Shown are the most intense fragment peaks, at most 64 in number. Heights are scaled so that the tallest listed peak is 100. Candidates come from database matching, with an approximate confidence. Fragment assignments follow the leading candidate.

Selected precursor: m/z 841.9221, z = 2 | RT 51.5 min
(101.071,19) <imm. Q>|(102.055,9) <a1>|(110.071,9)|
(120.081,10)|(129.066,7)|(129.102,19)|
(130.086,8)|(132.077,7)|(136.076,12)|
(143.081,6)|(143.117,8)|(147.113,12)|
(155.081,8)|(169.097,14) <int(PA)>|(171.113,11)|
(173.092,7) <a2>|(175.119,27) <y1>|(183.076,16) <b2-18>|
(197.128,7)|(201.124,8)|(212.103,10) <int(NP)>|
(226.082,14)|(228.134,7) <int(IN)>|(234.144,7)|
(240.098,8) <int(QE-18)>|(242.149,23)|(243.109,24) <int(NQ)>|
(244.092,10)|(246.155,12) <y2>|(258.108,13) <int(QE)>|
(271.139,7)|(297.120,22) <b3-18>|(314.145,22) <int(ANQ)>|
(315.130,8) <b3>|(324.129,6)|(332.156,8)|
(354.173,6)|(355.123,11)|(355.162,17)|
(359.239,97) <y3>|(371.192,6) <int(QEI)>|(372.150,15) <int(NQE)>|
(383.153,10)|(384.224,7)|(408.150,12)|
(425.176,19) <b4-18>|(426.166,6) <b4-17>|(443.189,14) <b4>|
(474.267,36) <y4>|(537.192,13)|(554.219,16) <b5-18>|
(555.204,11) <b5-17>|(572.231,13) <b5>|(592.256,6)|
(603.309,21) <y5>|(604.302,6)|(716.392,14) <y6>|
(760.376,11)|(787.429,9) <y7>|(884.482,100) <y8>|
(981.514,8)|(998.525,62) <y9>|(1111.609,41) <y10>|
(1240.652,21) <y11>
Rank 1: EANQEINPALEN(+0.98)LAR (99%)
Chemical formula: C70H115N21O27; Calculated monoisotopic mass: 1681.8271 Da; Precursor error: +1.5 ppm; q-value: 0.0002; Source protein: ATP-dependent RNA helicase p62 (Rm62, P19109); Protein positions: 651-665; Taxon: Drosophila melanogaster; Precursor neutral mass: 1681.830 Da; Order not shown by the fragments: E1-N3

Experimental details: The sample analysed here came from Drosophila melanogaster. The digesting enzyme was trypsin. For these measurements the instrument was Q Exactive and fragmentation was done by HCD.